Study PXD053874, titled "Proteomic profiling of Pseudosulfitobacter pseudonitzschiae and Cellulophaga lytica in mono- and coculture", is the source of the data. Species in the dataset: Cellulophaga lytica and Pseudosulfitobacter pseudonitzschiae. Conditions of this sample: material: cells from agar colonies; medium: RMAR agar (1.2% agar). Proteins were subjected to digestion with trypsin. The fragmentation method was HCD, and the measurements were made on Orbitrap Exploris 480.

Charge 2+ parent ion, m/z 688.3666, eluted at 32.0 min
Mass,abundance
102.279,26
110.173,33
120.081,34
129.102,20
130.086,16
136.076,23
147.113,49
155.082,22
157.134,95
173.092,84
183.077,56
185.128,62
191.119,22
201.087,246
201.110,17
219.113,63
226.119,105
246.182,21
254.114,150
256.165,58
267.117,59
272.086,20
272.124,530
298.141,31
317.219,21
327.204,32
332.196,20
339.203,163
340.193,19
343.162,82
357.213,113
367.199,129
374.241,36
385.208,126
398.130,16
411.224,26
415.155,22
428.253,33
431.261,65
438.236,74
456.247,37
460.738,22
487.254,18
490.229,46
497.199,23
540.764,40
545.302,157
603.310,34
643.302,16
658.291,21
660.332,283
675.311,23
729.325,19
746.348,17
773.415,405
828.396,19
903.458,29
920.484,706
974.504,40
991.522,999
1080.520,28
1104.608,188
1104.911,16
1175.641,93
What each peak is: 120.081 -> immonium F | 129.102 -> y1-H2O | 130.086 -> y1-NH3 | 147.113 -> y1 | 157.134 -> int AI-CO | 173.092 -> a2 | 183.077 -> b2-H2O | 185.128 -> int AI | 191.119 -> int AF-CO | 201.087 -> b2 | 219.113 -> int AF | 246.182 -> y2 | 254.114 -> b3-H2O | 256.165 -> int AAI | 272.124 -> b3 | 317.219 -> y3 | 327.204 -> int AAIA | 332.196 -> int IAF | 343.162 -> int LDN | 357.213 -> y4-NH3 | 367.199 -> b4-H2O | 374.241 -> y4 | 385.208 -> b4 | 428.253 -> a5 | 431.261 -> y5 | 438.236 -> b5-H2O | 456.247 -> b5 | 487.254 -> y10-H2O++ | 490.229 -> int FLDN | 545.302 -> y6 | 603.310 -> b6 | 643.302 -> y7-NH3 | 660.332 -> y7 | 773.415 -> y8 | 903.458 -> y9-NH3 | 920.484 -> y9 | 974.504 -> y10-NH3 | 991.522 -> y10 | 1104.608 -> y11 | 1175.641 -> y12
Proposed peptide: EAAIAFLDNGGAVK
Estimated confidence: near certain, 99%
Formula: C61H98N16O20
Intensity explained: 87%
Bonds covered: 12 of 13
Source protein: Biopolymer transport protein ExbD/TolR (Celly_1828, F0RC17)
Location: 85-98
Measured neutral mass: 1374.719 Da